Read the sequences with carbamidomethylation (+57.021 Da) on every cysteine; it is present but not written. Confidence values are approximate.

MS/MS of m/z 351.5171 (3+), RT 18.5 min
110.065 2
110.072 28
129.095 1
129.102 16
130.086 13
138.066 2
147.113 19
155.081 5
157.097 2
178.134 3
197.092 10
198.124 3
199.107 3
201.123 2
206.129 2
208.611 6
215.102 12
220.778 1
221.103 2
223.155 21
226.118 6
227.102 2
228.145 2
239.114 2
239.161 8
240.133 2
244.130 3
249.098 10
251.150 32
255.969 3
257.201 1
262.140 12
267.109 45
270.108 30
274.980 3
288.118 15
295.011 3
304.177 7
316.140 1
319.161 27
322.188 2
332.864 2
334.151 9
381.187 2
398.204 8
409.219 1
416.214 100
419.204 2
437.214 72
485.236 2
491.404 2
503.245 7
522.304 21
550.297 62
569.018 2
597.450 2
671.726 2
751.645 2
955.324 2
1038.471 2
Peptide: HIADLSPGDK
Assignment confidence: 99%
Formula: C45H73N13O16
Explained intensity: 75%
Protein's organism: Homo sapiens
Observed mass: 1051.529 Da
Order not shown by the fragments: H1-I2
Peak annotations:
m/z 110.072: immonium H
m/z 129.102: y1-H2O
m/z 130.086: y1-NH3
m/z 147.113: y1
m/z 155.081: int PG
m/z 201.123: int LS
m/z 208.611: y4^2
m/z 223.155: a2
m/z 244.130: y2-H2O
m/z 251.150: b2
m/z 262.140: y2
m/z 270.108: int PGD
m/z 304.177: b3-H2O
m/z 319.161: y3
m/z 322.188: b3
m/z 398.204: y4-H2O
m/z 409.219: a4
m/z 416.214: y4
m/z 419.204: b4-H2O
m/z 437.214: b4
m/z 485.236: y5-H2O
m/z 503.245: y5
m/z 522.304: a5
m/z 550.297: b5

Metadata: Species of origin: Homo sapiens. The proteins had been digested by trypsin. Fragmented using HCD.